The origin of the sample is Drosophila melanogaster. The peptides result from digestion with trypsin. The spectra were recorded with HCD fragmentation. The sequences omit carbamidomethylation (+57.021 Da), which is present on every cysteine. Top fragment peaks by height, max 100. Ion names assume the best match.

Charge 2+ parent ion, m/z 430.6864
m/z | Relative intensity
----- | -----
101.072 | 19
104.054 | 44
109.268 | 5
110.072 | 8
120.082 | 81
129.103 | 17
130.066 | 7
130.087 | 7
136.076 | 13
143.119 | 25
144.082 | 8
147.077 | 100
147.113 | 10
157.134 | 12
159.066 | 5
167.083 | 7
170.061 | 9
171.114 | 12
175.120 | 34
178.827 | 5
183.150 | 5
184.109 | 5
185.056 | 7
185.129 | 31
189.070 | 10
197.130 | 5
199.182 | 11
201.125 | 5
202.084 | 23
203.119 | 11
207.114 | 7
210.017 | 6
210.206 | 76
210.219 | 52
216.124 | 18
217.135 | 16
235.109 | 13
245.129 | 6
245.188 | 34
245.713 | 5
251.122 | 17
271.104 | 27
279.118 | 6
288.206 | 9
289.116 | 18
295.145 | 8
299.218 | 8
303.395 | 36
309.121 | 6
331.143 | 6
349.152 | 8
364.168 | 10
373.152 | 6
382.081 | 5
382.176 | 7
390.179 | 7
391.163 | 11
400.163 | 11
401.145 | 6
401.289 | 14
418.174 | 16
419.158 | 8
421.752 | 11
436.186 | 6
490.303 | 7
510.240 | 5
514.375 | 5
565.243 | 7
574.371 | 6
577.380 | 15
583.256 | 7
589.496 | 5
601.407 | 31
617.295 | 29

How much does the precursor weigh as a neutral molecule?
Result 859.358 Da; calc: (m/z − 1.00728) × 2.

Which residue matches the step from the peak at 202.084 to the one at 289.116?
The gap equals 87.032 and corresponds to serine (S), which has a residue mass of 87.032.

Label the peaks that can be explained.
147.077 y2 +GA
202.084 b2 +SN
289.116 b3 +S
436.186 b4 +F
583.256 b5 +F
185.056 b2-NH3
271.104 b3-H2O
418.174 b4-H2O
419.158 b4-NH3
565.243 b5-H2O
331.143 internal NSF-H2O
349.152 internal NSF
364.168 internal SFF-H2O
382.176 internal SFF
104.054 imm(M)
120.082 imm(F)

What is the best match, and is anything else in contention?
SNSFFMGA
Confidence: strong, 95%

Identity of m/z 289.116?
That peak, m/z 289.116, is b3: the first 3 residues (SNS), charge 1+.

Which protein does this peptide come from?
GM14349p (anon-WO0153538.36, Q9VAC1), residues 116 to 123.

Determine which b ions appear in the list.
b2, b3, b4 and b5.